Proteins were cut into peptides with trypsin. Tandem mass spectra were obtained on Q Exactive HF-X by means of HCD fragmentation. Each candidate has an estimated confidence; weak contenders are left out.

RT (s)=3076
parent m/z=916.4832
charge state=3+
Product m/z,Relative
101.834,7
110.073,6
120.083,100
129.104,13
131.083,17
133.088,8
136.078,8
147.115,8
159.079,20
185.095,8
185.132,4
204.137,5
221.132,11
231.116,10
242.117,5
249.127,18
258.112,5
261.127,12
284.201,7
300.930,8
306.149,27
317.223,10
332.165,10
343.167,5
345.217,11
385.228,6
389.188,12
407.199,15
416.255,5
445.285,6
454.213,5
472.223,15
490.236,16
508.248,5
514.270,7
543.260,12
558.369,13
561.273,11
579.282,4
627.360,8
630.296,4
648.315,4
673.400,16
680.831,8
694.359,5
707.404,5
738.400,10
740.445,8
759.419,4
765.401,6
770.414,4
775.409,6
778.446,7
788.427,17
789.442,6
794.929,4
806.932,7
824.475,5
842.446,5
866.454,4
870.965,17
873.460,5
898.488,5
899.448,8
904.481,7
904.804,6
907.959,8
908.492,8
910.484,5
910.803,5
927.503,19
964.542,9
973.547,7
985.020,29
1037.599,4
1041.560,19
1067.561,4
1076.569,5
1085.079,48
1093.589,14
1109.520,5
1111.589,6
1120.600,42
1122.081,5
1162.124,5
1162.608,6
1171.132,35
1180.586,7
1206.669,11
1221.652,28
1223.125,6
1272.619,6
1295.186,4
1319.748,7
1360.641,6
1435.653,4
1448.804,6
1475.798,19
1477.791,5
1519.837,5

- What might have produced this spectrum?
  SAFTTASIDLGAHPEYLGKN[Deamidated]DIQLGK (99%)

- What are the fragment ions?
  immonium H 110.073, immonium F 120.083, y1-H2O 129.104, a2 131.083, immonium Y 136.078, y1 147.115, b2 159.079, y2 204.137, int. FT-CO 221.132, int. FT-H2O 231.116, int. FT 249.127, b3 306.149, y3 317.223, b4-H2O 389.188, b4 407.199, y4 445.285, b5-H2O 490.236, b5 508.248, y5 558.369, b6-H2O 561.273, b6 579.282, b7-H2O 648.315, y6 673.400, y13(2+) 738.400, y7-H2O 770.414, y7 788.427, y14(2+) 806.932, y15(2+) 842.446, y16(2+) 870.965, p-H2O(3+) 910.484, p-NH3(3+) 910.803, y17(2+) 927.503, y9 973.547, y18(2+) 985.020, y19(2+) 1041.560, y20-NH3(2+) 1076.569, y20(2+) 1085.079, y21-H2O(2+) 1111.589, y21(2+) 1120.600, y22-H2O(2+) 1162.124, y22-NH3(2+) 1162.608, y22(2+) 1171.132, y23(2+) 1221.652, y24(2+) 1295.186, y13 1475.798

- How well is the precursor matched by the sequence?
  The deviation from the calculated m/z of 916.4677 is +16.9 ppm.

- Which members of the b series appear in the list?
  b2, b3, b4, b5 and b6.

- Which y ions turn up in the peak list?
  y1, y2, y3, y4, y5, y6, y7, y9, y13, y14, y15, y16, y17, y18, y19, y20, y21, y22, y23 and y24.